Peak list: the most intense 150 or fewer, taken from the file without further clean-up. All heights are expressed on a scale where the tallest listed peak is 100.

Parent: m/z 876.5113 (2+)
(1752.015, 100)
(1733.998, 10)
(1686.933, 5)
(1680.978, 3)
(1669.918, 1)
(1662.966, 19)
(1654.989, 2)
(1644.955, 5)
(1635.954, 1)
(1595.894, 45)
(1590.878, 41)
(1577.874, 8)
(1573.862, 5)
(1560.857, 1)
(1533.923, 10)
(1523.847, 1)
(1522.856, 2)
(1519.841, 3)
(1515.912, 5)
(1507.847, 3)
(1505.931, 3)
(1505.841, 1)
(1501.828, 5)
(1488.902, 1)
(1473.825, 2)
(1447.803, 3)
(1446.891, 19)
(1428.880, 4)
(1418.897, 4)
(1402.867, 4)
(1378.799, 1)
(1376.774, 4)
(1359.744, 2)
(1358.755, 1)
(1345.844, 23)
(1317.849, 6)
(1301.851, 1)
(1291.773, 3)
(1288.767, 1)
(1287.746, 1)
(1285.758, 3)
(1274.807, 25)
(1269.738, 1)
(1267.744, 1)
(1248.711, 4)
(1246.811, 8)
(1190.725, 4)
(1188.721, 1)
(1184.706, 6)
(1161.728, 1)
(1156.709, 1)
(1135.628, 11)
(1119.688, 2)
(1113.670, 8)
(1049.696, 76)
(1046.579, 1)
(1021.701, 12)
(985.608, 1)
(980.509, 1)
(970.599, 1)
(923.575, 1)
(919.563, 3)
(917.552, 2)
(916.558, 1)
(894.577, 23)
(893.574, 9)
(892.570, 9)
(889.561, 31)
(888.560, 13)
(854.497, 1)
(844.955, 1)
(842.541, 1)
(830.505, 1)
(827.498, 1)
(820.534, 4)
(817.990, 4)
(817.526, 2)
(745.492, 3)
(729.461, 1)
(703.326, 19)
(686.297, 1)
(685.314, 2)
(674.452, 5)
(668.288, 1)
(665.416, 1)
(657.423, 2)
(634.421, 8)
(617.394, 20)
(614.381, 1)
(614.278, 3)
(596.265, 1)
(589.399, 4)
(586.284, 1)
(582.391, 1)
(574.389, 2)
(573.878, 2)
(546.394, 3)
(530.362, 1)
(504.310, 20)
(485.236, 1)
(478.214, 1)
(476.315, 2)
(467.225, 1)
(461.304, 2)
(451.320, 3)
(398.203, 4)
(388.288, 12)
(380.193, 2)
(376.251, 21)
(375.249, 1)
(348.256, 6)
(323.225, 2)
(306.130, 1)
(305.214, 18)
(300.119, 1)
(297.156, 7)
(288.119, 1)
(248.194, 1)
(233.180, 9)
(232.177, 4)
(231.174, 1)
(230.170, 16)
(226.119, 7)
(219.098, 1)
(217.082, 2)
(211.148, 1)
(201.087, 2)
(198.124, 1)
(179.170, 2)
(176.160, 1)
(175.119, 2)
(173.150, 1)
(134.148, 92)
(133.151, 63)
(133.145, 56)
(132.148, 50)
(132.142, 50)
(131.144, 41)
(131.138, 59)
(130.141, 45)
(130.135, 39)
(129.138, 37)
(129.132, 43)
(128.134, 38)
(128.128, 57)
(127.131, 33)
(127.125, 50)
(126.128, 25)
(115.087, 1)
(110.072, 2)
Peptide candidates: {"[+304.2071]-AQLK[+304.2071]PQATSEA": "99%"}
Modifications: a TMTpro tag on the N-terminus and a TMTpro tag on K4
Calculated monoisotopic mass: 1751.0074 Da
Precursor error: +0.3 ppm
Share of listed intensity explained: 76%
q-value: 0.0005
Protein match: Integrin alpha-5 (ITGA5, A0A9F3QTF8)
Protein positions: 917-927
Residues the ladder does not order: none
Peak annotations: 1752.015 (precursor), 134.148 (reporter ion), 1049.696 (b4), 133.151 (reporter ion), 131.138 (reporter ion), 128.128 (reporter ion), 133.145 (reporter ion), 132.148 (reporter ion), 132.142 (reporter ion), 127.125 (reporter ion), 130.141 (reporter ion), 129.132 (reporter ion), 131.144 (reporter ion), 130.135 (reporter ion), 128.134 (reporter ion), 129.138 (reporter ion), 127.131 (reporter ion), 1274.807 (b6), 126.128 (reporter ion), 1345.844 (b7), 376.251 (b1), 504.310 (b2), 617.394 (b3), 703.326 (y7), 1662.966 (b10), 1446.891 (b8), 305.214 (tag ion), 1021.701 (a4), 1135.628 (y8), 1533.923 (b9), 1246.811 (a6), 297.156 (internal PQA), 1317.849 (a7), 348.256 (a1), 1644.955 (b10-H2O), 674.452 (internal QLK[+304.2071]), 1515.912 (b9-H2O), 589.399 (a3), 1376.774 (y10), 1418.897 (a8), 1428.880 (b8-H2O), 398.203 (internal PQAT), 1248.711 (y9), 614.278 (internal PQATSE), 1505.931 (a9), 1359.744 (y10-NH3), 476.315 (a2), 685.314 (y7-H2O), 201.087 (y2-H2O), 573.878 (b5++), 485.236 (internal PQATS), 729.461 (internal K[+304.2071]PQA), 686.297 (y7-NH3), 1358.755 (y10-H2O), 306.130 (y3), 478.214 (y5), 288.119 (y3-H2O), 219.098 (y2)

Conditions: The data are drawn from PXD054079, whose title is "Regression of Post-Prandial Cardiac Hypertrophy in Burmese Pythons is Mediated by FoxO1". The sample was obtained from Python bivittatus. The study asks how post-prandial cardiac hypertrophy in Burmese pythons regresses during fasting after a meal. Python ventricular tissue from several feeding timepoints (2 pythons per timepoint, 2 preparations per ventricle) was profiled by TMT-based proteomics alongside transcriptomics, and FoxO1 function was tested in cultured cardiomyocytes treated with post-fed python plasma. The sample: material: heart ventricle tissue; mixed: pooled feeding timepoints (TMT multiplex). The proteins were cleaved with trypsin. Data acquired on Q Exactive HF-X. These are deconvoluted peaks, so an ion of higher charge, the precursor included, can appear at its 1+ m/z.